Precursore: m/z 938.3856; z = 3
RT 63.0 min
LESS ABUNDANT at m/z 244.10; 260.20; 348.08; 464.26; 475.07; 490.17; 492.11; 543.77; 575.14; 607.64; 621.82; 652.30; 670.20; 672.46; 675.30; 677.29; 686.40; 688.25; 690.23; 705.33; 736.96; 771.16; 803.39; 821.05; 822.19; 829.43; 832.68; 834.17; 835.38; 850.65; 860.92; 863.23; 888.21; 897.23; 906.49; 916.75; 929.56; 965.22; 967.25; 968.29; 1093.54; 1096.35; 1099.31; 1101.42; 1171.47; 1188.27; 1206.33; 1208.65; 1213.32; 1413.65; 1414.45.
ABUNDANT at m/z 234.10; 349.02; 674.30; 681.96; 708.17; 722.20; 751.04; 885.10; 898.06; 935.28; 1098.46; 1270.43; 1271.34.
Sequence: GVSM(ox)SDGTTDFQETAGDYNM(ox)PIDDSK [99%]
Elemental formula: C114H173N29O50S2
Share of listed intensity explained: 46%
Cleavages seen: 14 of 25
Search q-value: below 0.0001
Neutral mass: 2812.135 Da
Labelled peaks: 234.10 (y2) | 244.10 (b3) | 349.02 (y3) | 464.26 (y4) | 575.14 (b6-H2O) | 674.30 (y6) | 675.30 (y6 isotope) | 677.29 (b13-H2O++) | 686.40 (b13++) | 722.20 (y13++) | 736.96 (b14++) | 751.04 (b8) | 834.17 (b9-H2O) | 850.65 (y15++) | 935.28 (y8) | 967.25 (b10) | 968.29 (b10 isotope) | 1096.35 (b11-H2O) | 1098.46 (y9) | 1099.31 (y9 isotope) | 1213.32 (y10) | 1270.43 (y11) | 1271.34 (y11 isotope)

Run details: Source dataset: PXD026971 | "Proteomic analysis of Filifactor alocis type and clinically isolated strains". Derived from Filifactor alocis. Experimental condition: material: cells; medium: fastidious anaerobe agar; time: 3 days; extract: tryptic digest (PreOmics iST). The peptides come from proteins digested with trypsin. The instrument in this experiment was Orbitrap Fusion; ions were fragmented by HCD. Expect fragment mass errors of up to 0.5 m/z.